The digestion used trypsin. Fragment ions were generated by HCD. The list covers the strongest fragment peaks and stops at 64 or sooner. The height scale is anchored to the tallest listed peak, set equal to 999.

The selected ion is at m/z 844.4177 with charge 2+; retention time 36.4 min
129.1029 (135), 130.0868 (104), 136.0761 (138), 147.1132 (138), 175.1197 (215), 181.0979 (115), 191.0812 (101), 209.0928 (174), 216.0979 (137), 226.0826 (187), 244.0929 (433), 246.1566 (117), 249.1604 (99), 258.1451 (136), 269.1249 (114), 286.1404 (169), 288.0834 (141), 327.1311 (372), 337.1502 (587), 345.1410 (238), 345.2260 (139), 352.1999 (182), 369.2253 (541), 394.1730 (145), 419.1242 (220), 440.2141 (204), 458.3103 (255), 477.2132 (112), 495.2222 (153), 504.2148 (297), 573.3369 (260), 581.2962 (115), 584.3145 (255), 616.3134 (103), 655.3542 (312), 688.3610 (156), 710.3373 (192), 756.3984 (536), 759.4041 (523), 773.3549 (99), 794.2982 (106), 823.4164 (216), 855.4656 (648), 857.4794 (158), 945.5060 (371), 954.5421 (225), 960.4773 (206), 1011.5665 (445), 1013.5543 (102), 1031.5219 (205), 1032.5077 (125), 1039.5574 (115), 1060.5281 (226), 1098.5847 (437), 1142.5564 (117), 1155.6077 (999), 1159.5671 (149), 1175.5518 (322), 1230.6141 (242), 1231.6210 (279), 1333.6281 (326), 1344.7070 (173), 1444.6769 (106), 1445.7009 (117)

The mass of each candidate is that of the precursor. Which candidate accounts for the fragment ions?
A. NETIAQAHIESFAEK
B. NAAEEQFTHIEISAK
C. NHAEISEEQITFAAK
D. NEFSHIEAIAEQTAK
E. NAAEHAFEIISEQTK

The answer is A, NETIAQAHIESFAEK.

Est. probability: 99%
Peak annotations:
y1-H2O 129.1029
y1-NH3 130.0868
y1 147.1132
a2 216.0979
b2-H2O 226.0826
b2 244.0929
y2-H2O 258.1451
b3-H2O 327.1311
b3 345.1410
b4-H2O 440.2141
y5 581.2962
y6 710.3373
y7 823.4164
y8 960.4773
y9 1031.5219
y10-NH3 1142.5564
y10 1159.5671
y11 1230.6141
y11 isotope 1231.6210